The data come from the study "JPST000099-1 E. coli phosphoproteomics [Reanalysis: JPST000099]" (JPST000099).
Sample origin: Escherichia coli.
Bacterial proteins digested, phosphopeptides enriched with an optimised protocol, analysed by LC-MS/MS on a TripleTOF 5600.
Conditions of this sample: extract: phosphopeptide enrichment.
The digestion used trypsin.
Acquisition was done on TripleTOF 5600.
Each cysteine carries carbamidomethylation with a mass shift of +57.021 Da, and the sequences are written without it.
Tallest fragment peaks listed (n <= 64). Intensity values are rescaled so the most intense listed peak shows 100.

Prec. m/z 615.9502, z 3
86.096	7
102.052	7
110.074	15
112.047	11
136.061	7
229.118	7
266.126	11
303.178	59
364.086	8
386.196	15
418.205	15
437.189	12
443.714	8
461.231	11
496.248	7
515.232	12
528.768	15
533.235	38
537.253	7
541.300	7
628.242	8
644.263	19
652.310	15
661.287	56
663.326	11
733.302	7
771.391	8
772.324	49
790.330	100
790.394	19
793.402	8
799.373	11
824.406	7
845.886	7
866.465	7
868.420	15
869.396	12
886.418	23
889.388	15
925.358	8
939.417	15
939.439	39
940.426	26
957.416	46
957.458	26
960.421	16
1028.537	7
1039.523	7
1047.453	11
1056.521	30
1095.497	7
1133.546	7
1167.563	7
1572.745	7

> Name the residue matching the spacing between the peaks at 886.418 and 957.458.
The distance between the peaks is 71.040, which fits the residue mass of alanine (A), 71.037.

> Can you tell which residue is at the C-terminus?
Arginine, symbol R.

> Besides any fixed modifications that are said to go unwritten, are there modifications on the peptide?
Negative.

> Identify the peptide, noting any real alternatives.
DGTIHQFSAVEQDDQR, high

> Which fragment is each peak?
Imm-L/I	86.096
Imm-H	110.074
internal-VE	229.118
internal-HQ	266.126
y(2)	303.178
y(3)	418.205
b(8) 2+	443.714
y(9)-H2O 2+	515.232
b(10) 2+	528.768
y(4)	533.235
y(5)-NH3	644.263
b(6)	652.310
y(5)	661.287
b(14) 2+	772.324
y(6)	790.330
b(7)	799.373
b(8)	886.418
y(7)	889.388
b(9)-H2O	939.439
b(9)-NH3	940.426
b(9)	957.458
y(8)	960.421
y(9)	1047.453
b(10)	1056.521
b(11)-H2O	1167.563
y(13)	1572.745

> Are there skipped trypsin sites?
No.

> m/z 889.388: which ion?
m/z 889.388 is labelled y(7), which refers to the last 7 residues (VEQDDQR), charge 1+.

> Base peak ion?
m/z 790.330 = y(6); the last 6 residues (EQDDQR), charge 1+.

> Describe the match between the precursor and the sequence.
The error is -0.1 ppm relative to the theoretical m/z of 615.9502.